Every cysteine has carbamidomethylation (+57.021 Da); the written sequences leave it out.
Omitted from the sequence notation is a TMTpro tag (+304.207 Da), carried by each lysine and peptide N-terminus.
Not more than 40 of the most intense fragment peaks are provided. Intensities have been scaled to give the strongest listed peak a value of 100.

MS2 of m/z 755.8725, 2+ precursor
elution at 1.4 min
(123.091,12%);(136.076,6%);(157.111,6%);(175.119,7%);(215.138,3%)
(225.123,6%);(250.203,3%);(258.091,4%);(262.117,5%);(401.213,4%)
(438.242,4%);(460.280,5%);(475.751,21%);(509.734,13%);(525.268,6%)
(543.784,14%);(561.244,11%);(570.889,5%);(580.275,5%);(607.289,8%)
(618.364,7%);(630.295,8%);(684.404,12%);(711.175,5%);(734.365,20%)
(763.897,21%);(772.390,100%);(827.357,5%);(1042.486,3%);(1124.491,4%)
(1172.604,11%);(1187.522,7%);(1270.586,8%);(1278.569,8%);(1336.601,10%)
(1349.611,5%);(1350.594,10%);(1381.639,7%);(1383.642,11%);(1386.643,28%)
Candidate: HLEHECPER
Est. probability: 95%
PTMs: only the fixed ones
Formula: C57[13C]7H100N18[15N]2O20S
Theoretical neutral mass: 1509.7319 Da
Error: -1.0 ppm
Intensity explained: 16%
Backbone bonds with an ion: 4 of 8
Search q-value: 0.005
Source protein: TNF receptor-associated factor 2 (TRAF2, Q12933)
Peak assignments:
175.12 → y1
401.21 → y3
475.75 → b5^2+
561.24 → y4
684.40 → b3
827.36 → y6
1336.60 → b8

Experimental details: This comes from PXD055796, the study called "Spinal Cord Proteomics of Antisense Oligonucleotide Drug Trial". The analysed material came from Homo sapiens. Recorded for this sample: run type: fraction series; material: spinal cord tissue; extract: high-pH reversed-phase peptide fraction; fraction: 28. Peptides were generated by digestion with trypsin. These are HCD spectra acquired on Orbitrap Astral.